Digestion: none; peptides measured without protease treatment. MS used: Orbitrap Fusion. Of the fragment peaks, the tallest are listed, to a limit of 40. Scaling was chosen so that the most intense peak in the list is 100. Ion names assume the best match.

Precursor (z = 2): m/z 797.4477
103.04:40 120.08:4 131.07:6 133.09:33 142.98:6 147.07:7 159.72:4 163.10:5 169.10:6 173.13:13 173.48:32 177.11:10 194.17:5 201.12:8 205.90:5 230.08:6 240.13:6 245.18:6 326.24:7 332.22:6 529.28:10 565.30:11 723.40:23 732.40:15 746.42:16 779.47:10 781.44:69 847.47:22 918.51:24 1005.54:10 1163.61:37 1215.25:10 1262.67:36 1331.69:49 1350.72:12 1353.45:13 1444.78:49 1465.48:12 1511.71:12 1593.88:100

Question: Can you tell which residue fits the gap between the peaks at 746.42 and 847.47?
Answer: The gap amounts to 101.05; the matching residue is threonine (T) at residue mass 101.05.

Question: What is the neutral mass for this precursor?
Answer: Result 1592.881 Da; calc: (m/z − 1.00728) × 2.

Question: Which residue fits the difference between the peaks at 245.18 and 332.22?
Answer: The two peaks differ by 87.04; this matches serine (S), residue mass 87.03.

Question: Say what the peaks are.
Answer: 1593.88 -> precursor, 1331.69 -> b13-H2O, 1444.78 -> b14-H2O, 1163.61 -> b11, 1262.67 -> b12, 918.51 -> b8, 847.47 -> b7, 746.42 -> b6, 173.13 -> a2, 1005.54 -> b9, 201.12 -> b2, 332.22 -> y3, 245.18 -> y2, 120.08 -> F immonium

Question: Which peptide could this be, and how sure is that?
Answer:
1) SLFREITASSAVSIL (near certain)